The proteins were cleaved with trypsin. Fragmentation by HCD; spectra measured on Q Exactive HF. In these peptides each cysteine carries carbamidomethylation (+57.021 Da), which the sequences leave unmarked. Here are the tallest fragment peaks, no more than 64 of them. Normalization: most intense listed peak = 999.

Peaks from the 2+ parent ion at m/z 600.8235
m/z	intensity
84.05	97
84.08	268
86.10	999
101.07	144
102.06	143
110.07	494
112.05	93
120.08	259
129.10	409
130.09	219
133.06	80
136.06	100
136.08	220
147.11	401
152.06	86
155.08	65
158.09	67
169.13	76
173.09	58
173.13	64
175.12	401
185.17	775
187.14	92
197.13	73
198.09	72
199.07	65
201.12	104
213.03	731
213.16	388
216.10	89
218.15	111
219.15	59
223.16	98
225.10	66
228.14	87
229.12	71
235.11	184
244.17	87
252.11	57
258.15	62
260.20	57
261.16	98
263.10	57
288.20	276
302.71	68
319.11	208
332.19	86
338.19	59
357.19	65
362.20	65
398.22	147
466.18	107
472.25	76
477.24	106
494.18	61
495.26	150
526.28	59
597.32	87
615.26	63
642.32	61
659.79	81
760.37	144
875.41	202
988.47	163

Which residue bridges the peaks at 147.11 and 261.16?
A residue mass of 114.04, that of asparagine (N), matches the observed gap of 114.05.

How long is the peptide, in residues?
It contains 10 residues.

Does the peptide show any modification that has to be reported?
No, none to report.

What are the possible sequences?
LVIDYAQHNK
Conf.: very high

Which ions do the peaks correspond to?
* 147.11 = y1
* 261.16 = y2
* 398.22 = y3
* 526.28 = y4
* 597.32 = y5
* 760.37 = y6
* 875.41 = y7
* 988.47 = y8
* 213.16 = b2
* 129.10 = y1-H2O
* 130.09 = y1-NH3
* 185.17 = a2
* 201.12 = int ID-CO
* 229.12 = int ID
* 235.11 = int YA
* 252.11 = int HN
* 84.05 = immonium Q-NH3
* 84.08 = immonium K-NH3
* 86.10 = immonium L/I
* 101.07 = immonium Q
* 110.07 = immonium H
* 136.08 = immonium Y

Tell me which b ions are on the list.
b2.

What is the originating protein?
Vacuolar protein-sorting-associated protein 25 (vps-25, Q9U354, Caenorhabditis elegans), residues 42 to 51.